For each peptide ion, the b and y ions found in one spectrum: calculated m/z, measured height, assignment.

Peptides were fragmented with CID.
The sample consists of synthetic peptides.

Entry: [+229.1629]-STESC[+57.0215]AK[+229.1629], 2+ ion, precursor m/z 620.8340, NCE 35
694.376(1000) = y4
547.292(780) = b3
924.466(490) = y6
376.276(400) = y1
823.418(360) = y5
447.313(310) = y2
607.344(310) = y3
794.355(290) = b5
865.392(290) = b6
317.202(280) = b1
634.325(180) = b4
418.250(170) = b2

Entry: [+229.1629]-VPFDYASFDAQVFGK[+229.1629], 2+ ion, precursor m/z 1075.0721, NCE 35
878.530(1000) = y6
688.387(821) = b4
1461.758(750) = y11
1820.906(726) = y14
1271.615(428) = b9
580.366(357) = y3
993.557(345) = y7
376.276(310) = y1
1227.657(310) = y9
1140.625(286) = y8
1298.694(286) = y10
329.239(274) = b1
910.956(262) = y14++
807.493(238) = y5
1009.519(238) = b7
433.297(190) = y2
679.434(190) = y4
851.450(179) = b5
922.487(179) = b6
862.430(155) = y13++
1470.710(119) = b11
1569.779(83) = b12
1576.785(83) = y12
1716.847(83) = b13
570.816(71) = y8++
1156.588(60) = b8
1342.652(60) = b10
731.382(48) = y11++
573.360(36) = b3
614.332(36) = y9++
1773.869(36) = b14
497.282(24) = y7++
649.851(24) = y10++

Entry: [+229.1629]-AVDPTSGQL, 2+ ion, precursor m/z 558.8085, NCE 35
713.403(1000) = b5
800.435(750) = b6
515.303(450) = b3
400.276(400) = b2
404.214(213) = y4
857.457(213) = b7
602.314(138) = y6
317.182(125) = y3
717.341(88) = y7
260.160(75) = y2
985.515(62) = b8
301.207(25) = b1
505.262(25) = y5
612.355(13) = b4

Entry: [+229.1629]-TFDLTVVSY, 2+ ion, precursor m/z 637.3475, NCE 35
1005.582(1000) = b7
906.513(794) = b6
269.113(603) = y2
368.182(265) = y3
807.445(118) = b5
593.313(73) = b3
467.250(59) = y4
1092.614(59) = b8
568.298(44) = y5
706.397(44) = b4
182.081(29) = y1

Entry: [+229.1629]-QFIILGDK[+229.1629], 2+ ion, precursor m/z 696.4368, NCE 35
376.276(1000) = y1
1016.598(920) = b7
618.381(870) = b3
774.492(760) = y5
731.465(750) = b4
661.408(660) = y4
1034.645(640) = y7
548.324(630) = y3
844.549(550) = b5
505.297(540) = b2
887.576(390) = y6
358.229(380) = b1
901.571(110) = b6
491.303(100) = y2
331.208(20) = y4++

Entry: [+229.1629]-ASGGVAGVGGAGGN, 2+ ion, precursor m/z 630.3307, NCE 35
828.478(1000) = b8
432.184(670) = y6
672.388(370) = b6
588.274(300) = y8
601.351(240) = b5
1013.558(240) = b11
659.311(220) = y9
885.499(150) = b9
729.409(100) = b7
247.104(80) = y3
375.162(80) = y5
531.252(70) = y7
942.521(60) = b10
1070.579(50) = b12
318.141(40) = y4
758.379(40) = y10
815.401(40) = y11
301.207(30) = b1
388.239(20) = b2
872.422(20) = y12
959.454(20) = y13
1127.601(20) = b13
445.261(10) = b3
502.282(10) = b4

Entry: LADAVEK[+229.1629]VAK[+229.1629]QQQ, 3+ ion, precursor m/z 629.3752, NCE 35
742.466(1000) = b10++
563.837(540) = b9++
831.489(540) = y5
806.495(440) = b11++
870.525(420) = b12++
760.451(360) = y4
708.932(310) = y8++
528.319(300) = b8++
478.784(280) = b7++
599.304(240) = b6
644.411(200) = y7++
470.261(160) = b5
758.467(130) = y9++
465.782(120) = y6++
851.499(120) = y11++
930.557(120) = y6
403.194(100) = y3
793.985(70) = y10++
956.561(60) = b7
275.135(40) = y2
300.155(40) = b3
416.248(40) = y5++
371.193(30) = b4
1055.630(20) = b8
887.017(10) = y12++

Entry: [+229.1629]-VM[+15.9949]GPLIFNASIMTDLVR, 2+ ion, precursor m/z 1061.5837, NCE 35
1266.651(1000) = y11
897.468(571) = y16++
1646.893(571) = y15
1735.896(571) = b14
387.271(428) = y3
856.516(428) = b6
1005.540(428) = y9
1119.583(428) = y10
329.239(286) = b1
734.387(286) = y6
743.432(286) = b5
934.503(286) = y8
1003.585(286) = b7
1379.735(286) = y12
1589.872(286) = y14
1793.929(286) = y16
476.274(143) = b2
603.346(143) = y5
847.471(143) = y7
1275.697(143) = b10
1519.821(143) = b12
1948.048(143) = b16

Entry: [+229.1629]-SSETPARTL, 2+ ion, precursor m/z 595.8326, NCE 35
479.761(1000) = b7++
533.277(750) = b3
634.325(672) = b4
658.388(672) = y6
530.285(328) = b8++
802.414(281) = b6
557.341(250) = y5
874.463(219) = y8
230.648(141) = y4++
317.202(125) = b1
404.234(94) = b2
787.431(78) = y7
233.150(62) = y2
389.251(31) = y3
460.288(16) = y4

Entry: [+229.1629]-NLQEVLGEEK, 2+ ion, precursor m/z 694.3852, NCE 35
813.467(1000) = b5
1112.615(800) = b8
926.551(770) = b6
714.398(720) = b4
575.304(530) = y5
1241.657(400) = b9
462.219(370) = y4
674.372(360) = y6
983.572(350) = b7
585.356(260) = b3
1044.557(240) = y9
276.155(230) = y2
457.297(150) = b2
344.213(140) = b1
405.198(50) = y3
803.415(50) = y7
522.782(20) = y9++
931.473(20) = y8
288.155(10) = y5++

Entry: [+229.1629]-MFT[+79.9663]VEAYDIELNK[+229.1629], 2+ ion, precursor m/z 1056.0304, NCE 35
1422.768(1000) = y10
1323.699(910) = y9
845.529(830) = y5
960.556(760) = y6
1194.657(640) = y8
376.276(430) = y1
1123.620(430) = y7
917.404(360) = b5
1266.531(360) = b8
732.445(330) = y4
988.441(320) = b6
490.319(280) = y2
508.279(280) = b2
603.403(280) = y3
1151.505(160) = b7
361.211(150) = b1
1379.616(140) = b9
662.353(130) = y9++
689.293(100) = b3
1735.785(100) = b12
788.362(80) = b4
1508.658(70) = b10
1621.742(70) = b11
802.395(60) = y11++
1750.850(60) = y12
875.929(40) = y12++
562.313(30) = y7++
711.888(30) = y10++
1603.782(30) = y11

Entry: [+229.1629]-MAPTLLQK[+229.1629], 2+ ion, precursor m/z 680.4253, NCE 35
928.603(1000) = y6
432.248(610) = b2
361.211(470) = b1
999.640(400) = y7
504.334(220) = y2
617.418(220) = y3
376.276(190) = y1
856.516(170) = b6
743.432(140) = b5
984.575(130) = b7
630.348(70) = b4
730.502(70) = y4
831.550(50) = y5
464.805(20) = y6++
500.324(20) = y7++
529.301(10) = b3

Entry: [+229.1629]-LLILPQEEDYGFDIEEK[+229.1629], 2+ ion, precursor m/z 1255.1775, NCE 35
1827.849(1000) = y13
682.506(480) = b4
569.422(380) = b3
1229.625(340) = y8
1940.933(230) = y14
456.338(220) = b2
1280.730(190) = b9
747.445(170) = y4
1762.910(130) = b13
1066.562(100) = y7
1344.652(90) = y9
1473.695(90) = y10
1443.793(70) = b10
505.318(60) = y2
1036.660(60) = b7
1165.703(50) = b8
1602.737(50) = y11
376.276(40) = y1
862.472(40) = y5
914.428(40) = y13++
634.361(30) = y3
1009.540(30) = y6
1647.883(30) = b12
907.618(20) = b6
970.970(20) = y14++
1500.815(20) = b11
1730.796(20) = y12
1875.994(20) = b14
1027.512(10) = y15++

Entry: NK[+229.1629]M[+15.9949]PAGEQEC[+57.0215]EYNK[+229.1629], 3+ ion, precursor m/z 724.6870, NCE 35
693.314(1000) = y9++
716.396(490) = b4
490.319(370) = y2
841.871(350) = b12++
615.803(300) = b9++
653.382(290) = y3
760.340(280) = b11++
619.344(250) = b3
777.359(240) = y11++
376.276(180) = y1
472.308(170) = b2
551.282(170) = b8++
898.893(170) = b13++
695.818(160) = b10++
942.455(140) = y5
600.282(100) = y7++
782.425(100) = y4
1071.498(90) = y6
487.252(80) = b7++
787.433(70) = b5
973.497(70) = b7
850.877(60) = y12++
664.803(50) = y8++
394.220(40) = b5++
536.253(40) = y6++
1385.620(40) = y9
844.455(30) = b6
1230.599(30) = b9
310.175(20) = b3++
358.702(20) = b4++
1101.556(20) = b8
1199.556(20) = y7
422.731(10) = b6++
728.832(10) = y10++